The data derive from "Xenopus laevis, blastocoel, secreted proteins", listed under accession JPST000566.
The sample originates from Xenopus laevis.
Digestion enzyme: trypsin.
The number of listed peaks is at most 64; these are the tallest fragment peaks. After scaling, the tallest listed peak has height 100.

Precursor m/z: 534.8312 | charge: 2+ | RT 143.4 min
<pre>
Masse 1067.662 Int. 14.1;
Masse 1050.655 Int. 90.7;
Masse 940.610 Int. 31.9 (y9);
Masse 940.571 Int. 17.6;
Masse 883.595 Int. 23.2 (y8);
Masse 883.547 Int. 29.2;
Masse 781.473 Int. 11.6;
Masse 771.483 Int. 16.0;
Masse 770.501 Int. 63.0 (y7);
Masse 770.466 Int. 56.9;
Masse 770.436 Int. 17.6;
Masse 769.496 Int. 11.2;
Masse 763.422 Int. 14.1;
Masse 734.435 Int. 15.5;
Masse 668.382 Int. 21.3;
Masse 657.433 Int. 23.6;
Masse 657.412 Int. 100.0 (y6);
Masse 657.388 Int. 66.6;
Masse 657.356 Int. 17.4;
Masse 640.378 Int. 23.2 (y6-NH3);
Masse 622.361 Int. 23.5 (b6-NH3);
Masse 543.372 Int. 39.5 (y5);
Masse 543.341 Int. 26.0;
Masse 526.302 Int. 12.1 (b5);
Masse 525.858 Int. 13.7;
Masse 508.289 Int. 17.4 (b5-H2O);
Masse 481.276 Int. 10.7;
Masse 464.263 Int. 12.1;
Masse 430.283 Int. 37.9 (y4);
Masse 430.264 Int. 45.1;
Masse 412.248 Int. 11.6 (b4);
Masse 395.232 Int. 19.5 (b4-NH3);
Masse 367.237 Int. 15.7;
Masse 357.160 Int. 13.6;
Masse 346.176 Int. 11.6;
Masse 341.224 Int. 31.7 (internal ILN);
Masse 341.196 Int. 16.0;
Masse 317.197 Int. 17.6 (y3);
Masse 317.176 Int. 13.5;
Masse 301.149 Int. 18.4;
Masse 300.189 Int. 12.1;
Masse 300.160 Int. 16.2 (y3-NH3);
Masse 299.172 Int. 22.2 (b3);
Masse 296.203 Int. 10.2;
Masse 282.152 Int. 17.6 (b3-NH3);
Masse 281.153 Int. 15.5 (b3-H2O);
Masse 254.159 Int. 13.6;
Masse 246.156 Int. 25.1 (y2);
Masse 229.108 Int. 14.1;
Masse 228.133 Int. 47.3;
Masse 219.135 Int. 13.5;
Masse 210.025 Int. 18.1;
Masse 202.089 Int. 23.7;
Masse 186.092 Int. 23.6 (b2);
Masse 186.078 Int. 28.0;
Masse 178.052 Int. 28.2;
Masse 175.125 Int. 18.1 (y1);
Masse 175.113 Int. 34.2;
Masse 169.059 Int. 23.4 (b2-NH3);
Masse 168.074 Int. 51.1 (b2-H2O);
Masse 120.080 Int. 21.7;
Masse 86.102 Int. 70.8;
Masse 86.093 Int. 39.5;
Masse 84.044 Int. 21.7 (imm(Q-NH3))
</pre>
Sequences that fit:
1) QGILNILAAR (prob. 99%)
Modifications: none
Calculated monoisotopic mass: 1067.6451 Da
Precursor error: +2.5 ppm
Bond coverage: 9 of 9
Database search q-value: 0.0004
Protein: Tetraspanin (cd9.L, Q6GQE5)
Protein positions: 170-179
Protein's organism: Xenopus laevis
Measured neutral mass: 1067.648 Da
Stretches of unproven order: none